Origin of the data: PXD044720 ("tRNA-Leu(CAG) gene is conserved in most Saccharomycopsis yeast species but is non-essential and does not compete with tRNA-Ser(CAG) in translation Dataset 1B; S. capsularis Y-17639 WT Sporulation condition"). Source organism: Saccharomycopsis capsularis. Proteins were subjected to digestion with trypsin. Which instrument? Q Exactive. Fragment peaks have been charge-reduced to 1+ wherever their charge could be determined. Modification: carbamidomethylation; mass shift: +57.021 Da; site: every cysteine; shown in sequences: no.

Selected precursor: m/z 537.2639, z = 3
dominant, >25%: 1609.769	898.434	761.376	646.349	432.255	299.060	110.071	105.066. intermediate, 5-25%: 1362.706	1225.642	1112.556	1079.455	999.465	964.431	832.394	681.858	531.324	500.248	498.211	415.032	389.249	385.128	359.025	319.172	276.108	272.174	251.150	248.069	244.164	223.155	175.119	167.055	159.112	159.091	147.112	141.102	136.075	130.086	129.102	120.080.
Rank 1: SCHLLTHDDVIGSR
Match confidence: 99%
Modifications: only the fixed ones
Chemical formula: C66H108N22O23S
Calculated mass: 1608.7678 Da
Intensity explained: 59%
Bonds covered: 11 of 13
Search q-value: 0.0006
Source protein: uS12 prolyl 3,4-dihydroxylase (DASC09_048940, A0AAV5QS62)
Residues: 162-175
Residues the ladder does not order: S1-C2, G12-S13
Fragment annotation: 110.07 imm H | 175.12 y(1) | 223.16 int. HL-CO | 248.07 b(2) | 251.15 int. HL | 319.17 y(3) | 385.13 b(3) | 432.26 y(4) | 498.21 b(4) | 500.25 y(9)++ | 531.32 y(5) | 646.35 y(6) | 681.86 y(12)++ | 761.38 y(7) | 898.43 y(8) | 964.43 b(8) | 1079.46 b(9) | 1112.56 y(10) | 1225.64 y(11) | 1362.71 y(12) | 1609.77 p